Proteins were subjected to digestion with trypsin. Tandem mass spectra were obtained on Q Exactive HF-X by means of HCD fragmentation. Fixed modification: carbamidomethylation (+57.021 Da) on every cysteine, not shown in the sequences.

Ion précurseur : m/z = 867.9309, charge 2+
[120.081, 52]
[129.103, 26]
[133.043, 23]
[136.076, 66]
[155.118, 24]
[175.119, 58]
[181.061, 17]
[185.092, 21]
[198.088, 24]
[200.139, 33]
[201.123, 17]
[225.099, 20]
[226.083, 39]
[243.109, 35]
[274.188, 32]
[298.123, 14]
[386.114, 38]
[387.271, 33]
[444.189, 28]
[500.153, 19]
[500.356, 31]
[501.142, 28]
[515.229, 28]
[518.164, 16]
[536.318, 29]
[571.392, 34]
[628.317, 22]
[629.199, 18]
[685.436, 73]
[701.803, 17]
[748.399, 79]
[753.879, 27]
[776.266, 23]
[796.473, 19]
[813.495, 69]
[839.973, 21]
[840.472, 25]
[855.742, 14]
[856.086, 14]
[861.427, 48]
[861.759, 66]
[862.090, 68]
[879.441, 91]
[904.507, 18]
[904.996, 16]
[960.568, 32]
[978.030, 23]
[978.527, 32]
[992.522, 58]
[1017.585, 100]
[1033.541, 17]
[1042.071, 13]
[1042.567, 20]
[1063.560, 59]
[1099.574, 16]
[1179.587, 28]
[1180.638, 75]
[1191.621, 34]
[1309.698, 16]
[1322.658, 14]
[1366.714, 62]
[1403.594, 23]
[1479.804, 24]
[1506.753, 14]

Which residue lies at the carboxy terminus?
The residue is arginine (R).

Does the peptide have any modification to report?
Modifications to report: none.

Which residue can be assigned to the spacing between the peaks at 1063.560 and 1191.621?
A gap of 128.061 fits glutamine (Q), residue mass 128.059.

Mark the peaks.
175.12	y1
274.19	y2
536.32	y4
748.40	y6
879.44	y7
992.52	y8
1063.56	y9
1191.62	y10
1322.66	y11
1506.75	y13
753.88	y13++
861.43	y7-H2O
201.12	a2
444.19	int PSMQ
515.23	int PSMQA
628.32	int PSMQAI
136.08	imm(Y)

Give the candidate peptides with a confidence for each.
VEPSMQAIMPDVYVR
Assignment confidence: 99%
Close rivals: none